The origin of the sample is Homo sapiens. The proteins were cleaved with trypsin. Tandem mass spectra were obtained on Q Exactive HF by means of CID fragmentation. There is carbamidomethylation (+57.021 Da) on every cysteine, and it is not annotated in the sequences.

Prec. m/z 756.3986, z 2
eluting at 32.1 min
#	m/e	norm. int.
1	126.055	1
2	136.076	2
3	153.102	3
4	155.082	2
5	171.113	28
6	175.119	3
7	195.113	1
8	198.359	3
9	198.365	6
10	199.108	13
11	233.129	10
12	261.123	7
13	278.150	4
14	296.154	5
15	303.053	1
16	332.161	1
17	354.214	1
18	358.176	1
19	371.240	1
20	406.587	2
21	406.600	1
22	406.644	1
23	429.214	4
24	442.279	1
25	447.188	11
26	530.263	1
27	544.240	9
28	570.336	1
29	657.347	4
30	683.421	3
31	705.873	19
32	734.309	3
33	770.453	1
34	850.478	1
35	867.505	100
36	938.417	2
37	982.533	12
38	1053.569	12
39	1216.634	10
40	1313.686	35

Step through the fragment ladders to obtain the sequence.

Converting the precursor at m/z 756.3986 (2+) to neutral mass gives 1510.783 Da.

Starting from water plus a proton (19.018), the y series reads from the C-terminus:
y1 175.119: +156.101 = R
y3 371.240: +196.121 = a gap that fits P + V (order open)
y4 442.279: +71.039 = A
y5 570.336: +128.057 = Q
y6 683.421: +113.085 = L/I
y7 770.453: +87.032 = S
y8 867.505: +97.052 = P
y9 982.533: +115.028 = D
y10 1053.569: +71.036 = A
y11 1216.634: +163.065 = Y
y12 1313.686: +97.052 = P
MH+ - last y ion: 198.10 = a gap that fits P + T (order open)

Beginning at a proton (1.007), read the b ions from the N-terminus:
b2 199.108: +198.101 = a gap that fits P + T (order open)
b ion 530.263: +331.155 = an unread stretch

From these steps alone: [198.101 Da]PYADPSLQA[196.121 Da]R. I and L are not distinguished.

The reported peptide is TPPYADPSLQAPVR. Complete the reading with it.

Gap 198.101 -> TP (198.100)
Gap 196.121 -> PV (196.121)
Total: 1510.778 Da calculated, 1510.783 Da from the precursor.

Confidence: 99%
Peak identities: 175.119 y(1); 371.240 y(3); 442.279 y(4); 570.336 y(5); 683.421 y(6); 770.453 y(7); 867.505 y(8); 982.533 y(9); 1053.569 y(10); 1216.634 y(11); 1313.686 y(12); 657.347 y(12)(2+); 705.873 y(13)(2+); 199.108 b(2); 530.263 b(5); 354.214 y(3)-NH3; 850.478 y(8)-NH3; 278.150 b(3)-H2O; 171.113 a(2); 195.113 PP internal; 233.129 PY-CO internal; 261.123 PY internal; 332.161 PYA internal; 358.176 PPY internal; 429.214 PPYA internal; 447.188 PYAD internal; 544.240 PPYAD internal; 136.076 Imm-Y